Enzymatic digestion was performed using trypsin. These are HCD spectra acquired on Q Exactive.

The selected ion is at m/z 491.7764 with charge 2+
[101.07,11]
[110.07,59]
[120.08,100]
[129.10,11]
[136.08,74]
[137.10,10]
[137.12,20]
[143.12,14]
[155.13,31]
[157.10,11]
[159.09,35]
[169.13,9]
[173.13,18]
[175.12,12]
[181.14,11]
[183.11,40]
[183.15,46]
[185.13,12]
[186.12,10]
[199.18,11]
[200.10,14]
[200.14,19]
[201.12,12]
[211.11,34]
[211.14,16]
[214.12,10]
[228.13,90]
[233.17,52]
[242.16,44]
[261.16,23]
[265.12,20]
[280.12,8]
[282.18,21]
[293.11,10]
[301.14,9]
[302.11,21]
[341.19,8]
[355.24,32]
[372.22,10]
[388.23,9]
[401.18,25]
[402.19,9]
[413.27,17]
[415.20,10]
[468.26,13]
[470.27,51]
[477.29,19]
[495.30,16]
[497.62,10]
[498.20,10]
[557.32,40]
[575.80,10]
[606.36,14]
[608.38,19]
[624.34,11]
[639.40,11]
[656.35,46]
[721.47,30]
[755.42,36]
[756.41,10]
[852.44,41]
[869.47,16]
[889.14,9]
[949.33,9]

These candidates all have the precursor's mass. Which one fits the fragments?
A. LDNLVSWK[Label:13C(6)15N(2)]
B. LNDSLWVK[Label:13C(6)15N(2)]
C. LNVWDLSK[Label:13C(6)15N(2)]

C
Matched b and y ions: 2 for A, 4 for B and 8 for C.

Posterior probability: 99%
Marked peaks: y1-H2O = 137.12, y1 = 155.13, imm(W) = 159.09, a2 = 200.14, b2-NH3 = 211.11, b2 = 228.13, y2 = 242.16, y3 = 355.24, int. VWD = 401.18, int. WDL = 415.20, y4 = 470.27, y5 = 656.35, y6 = 755.42, y7-NH3 = 852.44, y7 = 869.47